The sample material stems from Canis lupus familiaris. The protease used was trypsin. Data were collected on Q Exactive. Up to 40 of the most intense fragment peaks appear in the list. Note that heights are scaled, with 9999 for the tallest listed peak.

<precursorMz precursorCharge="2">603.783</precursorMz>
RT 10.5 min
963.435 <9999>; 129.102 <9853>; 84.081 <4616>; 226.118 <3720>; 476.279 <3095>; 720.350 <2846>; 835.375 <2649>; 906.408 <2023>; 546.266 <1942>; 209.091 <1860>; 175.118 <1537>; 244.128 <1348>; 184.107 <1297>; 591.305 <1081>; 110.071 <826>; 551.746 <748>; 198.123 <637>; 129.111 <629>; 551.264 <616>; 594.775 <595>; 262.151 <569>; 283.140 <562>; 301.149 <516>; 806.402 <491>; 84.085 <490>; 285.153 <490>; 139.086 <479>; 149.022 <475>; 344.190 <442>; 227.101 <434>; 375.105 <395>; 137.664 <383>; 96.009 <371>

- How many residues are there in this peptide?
  It contains 11 residues.

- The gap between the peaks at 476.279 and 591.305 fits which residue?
  Spacing 115.026 -> aspartate (D), residue mass 115.027.

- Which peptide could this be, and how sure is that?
  DKGADEDTISR, 99%

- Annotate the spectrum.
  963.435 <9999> y9; 129.102 <9853> none; 84.081 <4616> K-17 immonium; 226.118 <3720> b2-18; 476.279 <3095> y4; 720.350 <2846> y6; 835.375 <2649> y7; 906.408 <2023> y8; 546.266 <1942> y10^2; 209.091 <1860> none; 175.118 <1537> y1; 244.128 <1348> b2; 184.107 <1297> none; 591.305 <1081> y5; 110.071 <826> none; 551.746 <748> none; 198.123 <637> none; 129.111 <629> none; 551.264 <616> none; 594.775 <595> parent-18^2; 262.151 <569> y2; 283.140 <562> b3-18; 301.149 <516> b3; 806.402 <491> none; 84.085 <490> none; 285.153 <490> none; 139.086 <479> none; 149.022 <475> none; 344.190 <442> none; 227.101 <434> b2-17; 375.105 <395> none; 137.664 <383> none; 96.009 <371> none

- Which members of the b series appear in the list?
  b2 and b3.

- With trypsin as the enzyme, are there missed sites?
  The chain stayed uncut after K2, which makes 1.

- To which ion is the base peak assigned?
  m/z 963.435 is labelled y9, which refers to the last 9 residues (GADEDTISR), charge 1+.